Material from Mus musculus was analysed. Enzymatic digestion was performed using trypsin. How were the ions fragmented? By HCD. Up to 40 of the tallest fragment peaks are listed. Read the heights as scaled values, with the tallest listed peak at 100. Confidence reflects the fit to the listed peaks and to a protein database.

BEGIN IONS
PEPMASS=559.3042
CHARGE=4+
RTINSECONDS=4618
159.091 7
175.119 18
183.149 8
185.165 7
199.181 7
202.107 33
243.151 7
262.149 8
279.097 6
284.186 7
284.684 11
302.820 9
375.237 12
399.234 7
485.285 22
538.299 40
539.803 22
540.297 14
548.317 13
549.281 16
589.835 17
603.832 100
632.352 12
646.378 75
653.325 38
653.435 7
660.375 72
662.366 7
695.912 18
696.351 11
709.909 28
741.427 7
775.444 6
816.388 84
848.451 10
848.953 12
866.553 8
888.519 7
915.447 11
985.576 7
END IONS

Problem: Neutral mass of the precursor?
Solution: From (m/z − 1.00728) × 4 we get 2233.188 Da.

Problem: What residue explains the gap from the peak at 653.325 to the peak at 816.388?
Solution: The separation is 163.063, consistent with tyrosine (Y) at residue mass 163.063.

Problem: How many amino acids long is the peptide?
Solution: Peptide length = 18 residues.

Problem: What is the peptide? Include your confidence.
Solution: RLEPSERPLQIVYDYLSR - 99%

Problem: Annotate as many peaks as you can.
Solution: y1 175.119, y2 262.149, int(YD) 279.097, y3 375.237, b3 399.234, y4 538.299, b9^2 539.803, b10^2 603.832, y5 653.325, b11^2 660.375, b12^2 709.909, y6 816.388, b14^2 848.953

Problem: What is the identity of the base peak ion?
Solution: m/z 603.832 is labelled b10^2, which refers to the first 10 residues (RLEPSERPLQ), charge 2+.

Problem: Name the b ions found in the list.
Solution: b3, b9, b10, b11, b12 and b14.